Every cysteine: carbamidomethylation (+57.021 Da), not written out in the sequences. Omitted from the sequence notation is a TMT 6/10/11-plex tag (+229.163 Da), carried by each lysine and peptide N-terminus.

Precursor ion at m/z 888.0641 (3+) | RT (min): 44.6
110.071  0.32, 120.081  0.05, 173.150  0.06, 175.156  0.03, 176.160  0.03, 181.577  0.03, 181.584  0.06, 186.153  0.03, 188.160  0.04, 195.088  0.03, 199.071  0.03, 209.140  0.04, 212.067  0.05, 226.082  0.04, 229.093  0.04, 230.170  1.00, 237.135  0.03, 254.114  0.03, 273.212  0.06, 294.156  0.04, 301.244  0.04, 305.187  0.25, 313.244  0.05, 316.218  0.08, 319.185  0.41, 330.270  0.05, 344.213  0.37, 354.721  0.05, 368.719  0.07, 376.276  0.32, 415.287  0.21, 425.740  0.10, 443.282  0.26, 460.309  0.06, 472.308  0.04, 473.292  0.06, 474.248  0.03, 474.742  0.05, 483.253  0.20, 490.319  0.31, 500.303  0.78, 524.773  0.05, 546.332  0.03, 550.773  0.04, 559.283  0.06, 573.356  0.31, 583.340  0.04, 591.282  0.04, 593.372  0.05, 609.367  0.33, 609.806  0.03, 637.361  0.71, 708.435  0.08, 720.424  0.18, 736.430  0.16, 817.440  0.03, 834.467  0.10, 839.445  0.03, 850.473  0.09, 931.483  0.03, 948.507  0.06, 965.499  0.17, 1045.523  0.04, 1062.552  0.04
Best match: NVGHVNDM(ox)S(ph)EQNNNFM(ox)NK - 99%
Modified residues: oxidation on M8, phosphorylation on S9 and oxidation on M16; Calculated mass: 2661.1718 Da; Precursor error: -0.5 ppm; Backbone bonds with an ion: 9 of 17; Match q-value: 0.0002; Source protein: Cation diffusion facilitator family protein, putative (PF3D7_0715900, Q8IBU1); Location: 262-279; Measured neutral mass: 2661.170 Da; Stretches of unproven order: M8-M16
Fragment ions:
376.276	y1
490.319	y2
344.213	b1
443.282	b2
500.303	b3
637.361	b4
319.185	b4++
736.430	b5
368.719	b5++
850.473	b6
425.740	b6++
965.499	b7
483.253	b7++
473.292	y2-NH3
573.356	y3-CH4SO
720.424	y4-CH4SO
834.467	y5-CH4SO
948.507	y6-CH4SO
1062.552	y7-CH4SO
474.248	b7-H2O++
474.742	b7-NH3++
591.282	b9-H3PO4++
316.218	a1
415.287	a2
472.308	a3
609.367	a4
708.435	a5
195.088	internal-GH
209.140	internal-HV-CO
229.093	internal-NN
237.135	internal-HV
294.156	internal-VGH
110.071	H immonium
120.081	F immonium
230.170	whole tag

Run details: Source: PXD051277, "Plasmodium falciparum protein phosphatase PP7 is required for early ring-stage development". The sample was taken from Plasmodium falciparum 3D7. Sample details: strain: 3D7 DiCre PP7-HA:loxP; material: schizonts (saponin-lysed parasite pellet); medium: RPMI 1640 with Albumax II in human erythrocytes; extract: SMOAC phosphopeptide enrichment, basic reversed-phase fractionation; tmt channels: vehicle (DMSO) vs rapamycin-induced PP7 disruption, 5 each; fraction: fraction 4. Cleaved with trypsin. Measured on Orbitrap Eclipse (HCD).